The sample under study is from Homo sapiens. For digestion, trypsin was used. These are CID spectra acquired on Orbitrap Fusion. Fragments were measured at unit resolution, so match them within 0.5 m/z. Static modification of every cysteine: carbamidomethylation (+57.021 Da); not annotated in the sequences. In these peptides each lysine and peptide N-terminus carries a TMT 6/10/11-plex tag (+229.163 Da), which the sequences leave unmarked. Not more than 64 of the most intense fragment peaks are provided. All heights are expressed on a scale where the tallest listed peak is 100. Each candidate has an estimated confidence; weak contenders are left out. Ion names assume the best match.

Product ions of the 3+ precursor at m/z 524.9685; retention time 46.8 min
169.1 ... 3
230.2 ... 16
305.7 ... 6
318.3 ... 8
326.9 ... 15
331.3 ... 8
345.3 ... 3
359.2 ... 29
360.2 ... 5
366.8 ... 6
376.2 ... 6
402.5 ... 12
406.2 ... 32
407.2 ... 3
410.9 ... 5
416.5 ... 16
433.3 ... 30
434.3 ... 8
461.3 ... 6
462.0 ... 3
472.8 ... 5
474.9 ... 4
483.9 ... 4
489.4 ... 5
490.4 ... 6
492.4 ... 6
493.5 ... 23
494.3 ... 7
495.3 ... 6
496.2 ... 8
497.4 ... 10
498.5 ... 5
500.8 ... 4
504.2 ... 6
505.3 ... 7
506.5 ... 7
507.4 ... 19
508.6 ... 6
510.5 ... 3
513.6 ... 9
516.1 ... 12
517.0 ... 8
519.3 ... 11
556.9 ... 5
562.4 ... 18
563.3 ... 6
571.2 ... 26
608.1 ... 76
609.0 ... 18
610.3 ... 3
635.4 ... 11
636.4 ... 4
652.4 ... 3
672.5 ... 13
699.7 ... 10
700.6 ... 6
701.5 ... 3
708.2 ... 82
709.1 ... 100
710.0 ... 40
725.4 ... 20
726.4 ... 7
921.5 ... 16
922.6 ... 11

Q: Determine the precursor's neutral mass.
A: Result 1571.884 Da; calc: (m/z − 1.00728) × 3.

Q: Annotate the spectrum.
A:
- y1, 376.2
- y2, 433.3
- y3, 562.4
- y4, 725.4
- y6, 921.5
- y6^2, 461.3
- y8^2, 608.1
- b1, 359.2
- b2, 496.2
- b3, 652.4
- b3^2, 326.9
- b6^2, 506.5
- b7^2, 571.2
- b3-NH3, 635.4
- b6-H2O^2, 497.4
- a1, 331.3
- p-H2O^3, 519.3
- b1+i, 360.2
- y2+i, 434.3
- y3+i, 563.3
- b3-NH3+i, 636.4
- y4+i, 726.4
- y6+i, 922.6

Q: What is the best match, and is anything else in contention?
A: EHRPVYEGK
Assignment confidence: very high, 99%
Other contenders: none found

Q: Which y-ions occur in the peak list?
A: y1, y2, y3, y4, y6 and y8.

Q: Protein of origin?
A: Formin-like protein 3 (FMNL3, Q8IVF7), residues 981 to 989.

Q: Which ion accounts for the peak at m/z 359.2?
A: Ion b1 is the peak at m/z 359.2: the first residue (E), charge 1+.

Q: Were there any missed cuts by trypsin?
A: There are none.